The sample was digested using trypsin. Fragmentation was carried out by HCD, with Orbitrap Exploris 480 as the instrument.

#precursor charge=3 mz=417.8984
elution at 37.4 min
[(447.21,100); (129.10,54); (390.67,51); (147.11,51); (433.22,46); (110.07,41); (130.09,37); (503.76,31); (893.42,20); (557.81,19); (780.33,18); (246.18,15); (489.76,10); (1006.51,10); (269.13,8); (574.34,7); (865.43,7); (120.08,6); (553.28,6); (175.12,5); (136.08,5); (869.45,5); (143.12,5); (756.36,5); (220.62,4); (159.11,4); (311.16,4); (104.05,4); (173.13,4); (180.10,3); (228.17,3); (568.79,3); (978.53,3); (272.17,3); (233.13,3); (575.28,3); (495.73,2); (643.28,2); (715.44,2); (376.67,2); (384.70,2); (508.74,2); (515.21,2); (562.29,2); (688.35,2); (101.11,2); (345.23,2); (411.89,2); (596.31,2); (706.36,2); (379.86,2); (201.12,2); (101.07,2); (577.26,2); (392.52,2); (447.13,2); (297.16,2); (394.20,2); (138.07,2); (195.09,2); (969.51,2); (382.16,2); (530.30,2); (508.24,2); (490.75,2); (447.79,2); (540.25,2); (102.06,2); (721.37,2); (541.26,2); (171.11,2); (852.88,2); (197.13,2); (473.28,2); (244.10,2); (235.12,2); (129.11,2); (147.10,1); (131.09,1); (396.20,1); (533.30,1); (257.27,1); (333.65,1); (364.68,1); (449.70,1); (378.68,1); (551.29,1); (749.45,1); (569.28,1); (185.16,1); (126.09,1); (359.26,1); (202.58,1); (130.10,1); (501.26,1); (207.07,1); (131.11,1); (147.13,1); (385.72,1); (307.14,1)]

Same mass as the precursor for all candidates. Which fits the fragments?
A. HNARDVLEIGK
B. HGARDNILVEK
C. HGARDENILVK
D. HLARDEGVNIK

C fits best. b and y ion matches: 4 for A, 6 for B, 14 for C and 4 for D.

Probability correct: 0.99
Fragment matches:
imm K: 101.11
imm E: 102.06
imm H: 110.07
y1-H2O: 129.10
y1-NH3: 130.09
y1: 147.11
b2: 195.09
y2-H2O: 228.17
y2: 246.18
b5^2: 269.13
b6^2: 333.65
y3: 359.26
b7-NH3^2: 382.16
b7^2: 390.67
b8^2: 447.21
b9^2: 503.76
y10^2: 557.81
y6: 715.44
b7: 780.33
b8: 893.42
b9: 1006.51